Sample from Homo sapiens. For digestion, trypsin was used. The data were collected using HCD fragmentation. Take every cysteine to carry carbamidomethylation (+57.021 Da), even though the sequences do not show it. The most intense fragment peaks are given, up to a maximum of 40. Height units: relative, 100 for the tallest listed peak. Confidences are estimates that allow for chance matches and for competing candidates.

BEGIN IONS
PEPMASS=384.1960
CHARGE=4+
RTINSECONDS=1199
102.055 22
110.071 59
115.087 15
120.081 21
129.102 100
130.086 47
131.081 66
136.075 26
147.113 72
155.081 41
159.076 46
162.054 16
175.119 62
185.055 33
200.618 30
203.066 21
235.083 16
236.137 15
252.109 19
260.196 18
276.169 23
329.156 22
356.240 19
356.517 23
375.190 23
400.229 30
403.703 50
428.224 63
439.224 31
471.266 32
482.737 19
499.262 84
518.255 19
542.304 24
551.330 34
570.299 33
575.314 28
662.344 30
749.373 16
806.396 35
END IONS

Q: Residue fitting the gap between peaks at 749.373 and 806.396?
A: Observed difference: 57.023. Matching residue: glycine (G). Residue mass: 57.021.

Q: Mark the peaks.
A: 129.10 (y(1)-18); 499.26 (b(5)); 147.11 (y(1)); 131.08 (internal AS-28); 428.22 (b(4)); 403.70 (y(8)^2); 130.09 (y(1)-17); 159.08 (internal AS); 806.40 (y(8)); 570.30 (b(6)); 471.27 (a(5)); 439.22 (y(9)^2); 400.23 (a(4)); 662.34 (y(6)); 575.31 (y(5)); 542.30 (a(6)); 375.19 (y(7)^2); 102.06 (imm. E); 329.16 (b(3)); 518.26 (y(11)^2); 482.74 (y(10)^2); 749.37 (y(7))

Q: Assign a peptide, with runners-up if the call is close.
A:
- DRGVAASAGSSGENKK | secure, 99%

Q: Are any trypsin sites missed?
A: 2; cleavage was missed after R2 and K15.

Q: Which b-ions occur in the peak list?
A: b3, b4, b5 and b6.

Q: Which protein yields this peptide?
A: Replication factor C subunit 4 (RFC4, P35249), residues 19 to 34.

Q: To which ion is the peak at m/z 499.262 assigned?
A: The peak at m/z 499.262 is the ion b(5), which here means the first 5 residues (DRGVA), charge 1+.